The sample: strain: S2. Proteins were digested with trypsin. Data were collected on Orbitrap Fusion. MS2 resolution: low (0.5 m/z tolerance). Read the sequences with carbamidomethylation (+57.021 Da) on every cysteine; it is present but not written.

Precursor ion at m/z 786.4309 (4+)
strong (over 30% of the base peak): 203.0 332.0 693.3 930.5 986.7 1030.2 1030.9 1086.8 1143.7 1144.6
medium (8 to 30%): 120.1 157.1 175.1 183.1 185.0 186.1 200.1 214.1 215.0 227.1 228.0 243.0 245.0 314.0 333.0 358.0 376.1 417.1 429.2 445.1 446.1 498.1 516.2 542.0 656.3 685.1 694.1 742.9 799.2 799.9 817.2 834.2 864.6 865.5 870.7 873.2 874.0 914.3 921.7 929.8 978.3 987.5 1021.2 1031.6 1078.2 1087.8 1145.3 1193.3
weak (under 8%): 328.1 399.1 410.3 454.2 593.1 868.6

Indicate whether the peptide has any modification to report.
Modifications to report: none.

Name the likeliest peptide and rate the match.
SDELAQNVNLSINFLVSLLKKNWQNVR 99%

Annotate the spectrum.
  1030.2 y17++
  1143.7 y19++
  986.7 y16++
  332.0 b3+
  1086.8 y18++
  693.3 y11++
  203.0 b2+
  873.2 y14++
  445.1 b4+
  742.9 y12++
  516.2 y4+ or b5+
  314.0 b3-H2O+
  175.1 y1+
  799.9 y13++
  157.1 y1-H2O+
  120.1 Imm-F
  498.1 b5-H2O+ or y4-H2O+
  1021.2 y17-H2O++
  1193.3 y20++
  185.0 b2-H2O+
  417.1 a4+
  593.1 y9++

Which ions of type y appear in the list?
y1, y9, y11, y12, y13, y14, y16, y17, y18, y19 and y20.